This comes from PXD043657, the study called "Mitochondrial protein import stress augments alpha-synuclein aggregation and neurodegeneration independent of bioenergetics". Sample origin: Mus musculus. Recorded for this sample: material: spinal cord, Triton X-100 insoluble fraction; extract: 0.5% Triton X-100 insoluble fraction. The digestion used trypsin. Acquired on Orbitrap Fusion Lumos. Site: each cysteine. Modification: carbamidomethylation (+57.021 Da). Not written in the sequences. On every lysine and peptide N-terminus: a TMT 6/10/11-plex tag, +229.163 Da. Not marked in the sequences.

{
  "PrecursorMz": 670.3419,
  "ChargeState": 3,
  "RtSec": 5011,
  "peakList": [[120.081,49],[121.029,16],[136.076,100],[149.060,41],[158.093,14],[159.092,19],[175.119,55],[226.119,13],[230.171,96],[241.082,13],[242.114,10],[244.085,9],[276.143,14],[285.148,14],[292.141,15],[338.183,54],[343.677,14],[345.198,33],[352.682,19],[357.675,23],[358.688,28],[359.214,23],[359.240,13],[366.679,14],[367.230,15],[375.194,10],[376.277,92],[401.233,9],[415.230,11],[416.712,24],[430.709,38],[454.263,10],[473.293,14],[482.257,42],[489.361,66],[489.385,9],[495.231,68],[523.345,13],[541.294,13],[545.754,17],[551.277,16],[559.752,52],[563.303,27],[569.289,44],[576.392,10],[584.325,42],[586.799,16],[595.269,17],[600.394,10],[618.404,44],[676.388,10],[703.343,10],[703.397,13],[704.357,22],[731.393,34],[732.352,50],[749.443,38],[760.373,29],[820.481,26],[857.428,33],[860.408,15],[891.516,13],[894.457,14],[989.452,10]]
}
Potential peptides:
  DHSYQEEAAMELK	0.99
Formula: C81[13C]8H139N19[15N]2O29S; Mass error: +3.1 ppm; Backbone bonds with an ion: 12 of 12; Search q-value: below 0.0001; Source protein: Myelin-oligodendrocyte glycoprotein (Mog, Q61885); Protein positions: 130-142; Neutral mass: 2008.004 Da
Labelled peaks: 376.277: y1 +K; 489.361: y2 +L; 618.404: y3 +E; 749.443: y4 +M; 820.481: y5 +A; 891.516: y6 +A; 345.198: b1 +D; 482.257: b2 +H; 569.289: b3 +S; 285.148: b3(2+); 732.352: b4 +Y; 366.679: b4(2+); 860.408: b5 +Q; 430.709: b5(2+); 989.452: b6 +E; 495.231: b6(2+); 559.752: b7(2+) +E; 595.269: b8(2+) +A; 600.394: y3-H2O; 551.277: b3-H2O; 276.143: b3-H2O(2+); 357.675: b4-H2O(2+); 454.263: a2; 541.294: a3; 704.357: a4; 136.076: immonium Y; 230.171: cleaved tag